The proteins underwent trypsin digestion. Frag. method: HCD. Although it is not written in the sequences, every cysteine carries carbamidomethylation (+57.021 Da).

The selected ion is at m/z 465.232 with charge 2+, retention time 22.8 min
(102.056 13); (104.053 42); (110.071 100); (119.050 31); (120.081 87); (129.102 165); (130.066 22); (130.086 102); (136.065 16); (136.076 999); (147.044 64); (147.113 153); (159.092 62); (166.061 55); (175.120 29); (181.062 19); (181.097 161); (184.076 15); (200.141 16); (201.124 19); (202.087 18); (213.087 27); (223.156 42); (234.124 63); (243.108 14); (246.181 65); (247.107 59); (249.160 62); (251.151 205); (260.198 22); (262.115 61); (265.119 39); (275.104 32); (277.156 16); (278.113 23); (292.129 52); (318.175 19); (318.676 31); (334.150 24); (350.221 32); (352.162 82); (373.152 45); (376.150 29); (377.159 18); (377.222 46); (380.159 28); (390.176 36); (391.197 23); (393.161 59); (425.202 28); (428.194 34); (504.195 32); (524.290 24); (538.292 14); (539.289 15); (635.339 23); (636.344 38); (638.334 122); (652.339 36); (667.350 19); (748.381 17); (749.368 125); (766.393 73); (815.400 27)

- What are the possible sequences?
  YQNFMVK
Assignment confidence: 99%

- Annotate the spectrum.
  104.053 -> Imm-M | 120.081 -> Imm-F | 129.102 -> y1-H2O | 130.086 -> y1-NH3 | 136.076 -> Imm-Y | 147.113 -> y1 | 243.108 -> int QN | 246.181 -> y2 | 275.104 -> b2-NH3 | 292.129 -> b2 | 377.222 -> y3 | 390.176 -> int QNF | 393.161 -> int NFM | 524.290 -> y4 | 638.334 -> y5 | 749.368 -> y6-NH3 | 766.393 -> y6

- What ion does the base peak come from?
  Ion Imm-Y is the peak at m/z 136.076: the immonium ion of tyrosine.

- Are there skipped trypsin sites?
  Zero.

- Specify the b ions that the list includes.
  b2.